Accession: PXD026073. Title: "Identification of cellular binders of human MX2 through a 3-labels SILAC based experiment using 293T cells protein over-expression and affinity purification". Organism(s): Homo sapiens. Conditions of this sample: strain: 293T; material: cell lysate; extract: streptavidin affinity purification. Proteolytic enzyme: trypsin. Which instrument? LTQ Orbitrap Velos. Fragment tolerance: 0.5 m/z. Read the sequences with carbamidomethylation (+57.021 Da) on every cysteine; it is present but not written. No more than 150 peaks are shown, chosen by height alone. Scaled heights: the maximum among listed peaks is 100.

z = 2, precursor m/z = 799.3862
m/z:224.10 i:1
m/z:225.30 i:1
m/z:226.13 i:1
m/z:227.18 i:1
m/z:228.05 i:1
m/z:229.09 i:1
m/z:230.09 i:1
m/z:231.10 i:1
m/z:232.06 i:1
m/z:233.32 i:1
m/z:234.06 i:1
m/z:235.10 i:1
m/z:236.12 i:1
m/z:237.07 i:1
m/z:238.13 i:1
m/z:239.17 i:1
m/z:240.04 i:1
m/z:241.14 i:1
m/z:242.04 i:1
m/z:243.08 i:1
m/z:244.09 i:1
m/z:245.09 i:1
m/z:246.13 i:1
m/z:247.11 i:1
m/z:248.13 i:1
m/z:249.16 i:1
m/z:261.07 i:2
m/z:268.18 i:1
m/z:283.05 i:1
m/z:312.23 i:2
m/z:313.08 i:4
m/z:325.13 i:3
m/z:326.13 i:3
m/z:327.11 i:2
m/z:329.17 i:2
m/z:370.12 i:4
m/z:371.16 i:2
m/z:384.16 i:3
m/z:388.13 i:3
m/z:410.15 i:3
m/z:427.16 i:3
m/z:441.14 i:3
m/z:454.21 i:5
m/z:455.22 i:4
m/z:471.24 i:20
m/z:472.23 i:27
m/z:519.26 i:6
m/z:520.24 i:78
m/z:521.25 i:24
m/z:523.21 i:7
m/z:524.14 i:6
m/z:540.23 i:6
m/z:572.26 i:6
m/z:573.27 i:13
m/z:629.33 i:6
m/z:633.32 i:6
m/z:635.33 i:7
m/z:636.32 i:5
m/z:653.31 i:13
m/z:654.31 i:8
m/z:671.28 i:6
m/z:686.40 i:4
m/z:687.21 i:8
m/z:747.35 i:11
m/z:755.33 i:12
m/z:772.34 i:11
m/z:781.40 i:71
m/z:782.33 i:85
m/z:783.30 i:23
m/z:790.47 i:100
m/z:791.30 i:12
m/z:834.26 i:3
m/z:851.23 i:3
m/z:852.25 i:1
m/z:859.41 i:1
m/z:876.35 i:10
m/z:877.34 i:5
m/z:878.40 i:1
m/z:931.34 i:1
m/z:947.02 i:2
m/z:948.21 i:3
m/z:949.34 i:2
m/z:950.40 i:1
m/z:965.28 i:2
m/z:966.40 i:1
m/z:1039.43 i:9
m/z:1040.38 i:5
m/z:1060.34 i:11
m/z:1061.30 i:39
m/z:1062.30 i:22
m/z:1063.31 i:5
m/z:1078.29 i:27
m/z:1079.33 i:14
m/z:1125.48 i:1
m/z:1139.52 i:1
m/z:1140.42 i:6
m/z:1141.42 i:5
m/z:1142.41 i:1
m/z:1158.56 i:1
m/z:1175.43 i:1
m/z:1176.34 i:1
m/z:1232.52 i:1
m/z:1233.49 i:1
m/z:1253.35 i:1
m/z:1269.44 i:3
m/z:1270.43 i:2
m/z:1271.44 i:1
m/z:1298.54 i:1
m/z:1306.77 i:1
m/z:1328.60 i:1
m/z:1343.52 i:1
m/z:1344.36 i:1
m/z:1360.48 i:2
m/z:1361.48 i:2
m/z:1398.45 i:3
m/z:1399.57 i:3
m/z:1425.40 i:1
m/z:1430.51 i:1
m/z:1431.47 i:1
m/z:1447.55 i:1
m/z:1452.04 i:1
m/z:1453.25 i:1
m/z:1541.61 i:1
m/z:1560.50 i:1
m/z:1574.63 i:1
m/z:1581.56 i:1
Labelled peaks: 520.24 y5; 633.32 y6; 747.35 y7; 876.35 y8; 1039.43 y9; 1140.42 y10; 1269.44 y11; 635.33 y11 2+; 1398.45 y12; 851.23 b7; 965.28 b8; 1078.29 b9; 441.14 b4-NH3; 834.26 b7-NH3; 948.21 b8-NH3; 1060.34 b9-H2O; 1061.30 b9-NH3; 790.47 precursor-H2O 2+; 521.25 y5 M+1; 852.25 b7 M+1; 877.34 y8 M+1; 966.40 b8 M+1; 1040.38 y9 M+1; 1062.30 b9-NH3 M+1; 1079.33 b9 M+1; 1141.42 y10 M+1; 1270.43 y11 M+1; 1399.57 y12 M+1
Possible peptides:
* QAEETYENIPGQSK(+4), probability 99%
Mods: a SILAC label on K14; Chemical formula: C67H100[2H]4N18O27; Monoisotopic mass: 1596.7569 Da; Mass error: +0.6 ppm; Bond coverage: 8 of 13; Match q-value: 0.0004; Protein match: Importin-5 (IPO5, O00410); Taxon: Homo sapiens